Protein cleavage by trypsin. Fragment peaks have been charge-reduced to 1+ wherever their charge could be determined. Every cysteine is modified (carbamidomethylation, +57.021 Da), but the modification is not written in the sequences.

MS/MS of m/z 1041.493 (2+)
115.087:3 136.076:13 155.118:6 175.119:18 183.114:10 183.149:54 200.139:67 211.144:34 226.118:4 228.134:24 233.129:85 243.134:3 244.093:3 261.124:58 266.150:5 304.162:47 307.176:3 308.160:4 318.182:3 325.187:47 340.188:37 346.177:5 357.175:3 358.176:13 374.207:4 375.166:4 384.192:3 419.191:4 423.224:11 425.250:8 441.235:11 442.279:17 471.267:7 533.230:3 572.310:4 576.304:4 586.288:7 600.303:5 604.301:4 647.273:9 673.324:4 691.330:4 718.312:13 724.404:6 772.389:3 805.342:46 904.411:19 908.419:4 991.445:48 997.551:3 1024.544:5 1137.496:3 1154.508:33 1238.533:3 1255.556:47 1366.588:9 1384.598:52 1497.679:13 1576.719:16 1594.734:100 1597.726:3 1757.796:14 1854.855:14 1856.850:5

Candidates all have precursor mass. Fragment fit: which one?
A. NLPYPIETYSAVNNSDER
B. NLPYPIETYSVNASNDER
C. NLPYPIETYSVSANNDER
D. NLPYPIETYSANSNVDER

C. Looking at matched b and y ions, we get 14 for A, 16 for B, 18 for C and 14 for D.

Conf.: 99%
Ion assignments: y14 (1594.734) | int. PY-CO (233.129) | a2 (200.139) | int. PY (261.124) | int. LP-CO (183.149) | y12 (1384.598) | y9 (991.445) | b3 (325.187) | y11 (1255.556) | y2 (304.162) | y7 (805.342) | int. PIE (340.188) | int. LP (211.144) | y10 (1154.508) | b2 (228.134) | y8 (904.411) | y1 (175.119) | y14-H2O (1576.719) | y16 (1854.855) | y15 (1757.796) | y6 (718.312) | y13 (1497.679) | int. PYP (358.176) | imm(Y) (136.076) | int. PIET (441.235) | y12-H2O (1366.588) | y5 (647.273) | int. PYPIE (600.303) | b3-NH3 (308.160) | int. LPY (374.207) | int. PIETYS (691.330) | y3 (419.191) | int. PIETY (604.301) | y4 (533.230) | b3-H2O (307.176) | int. IE (243.134) | y11-NH3 (1238.533)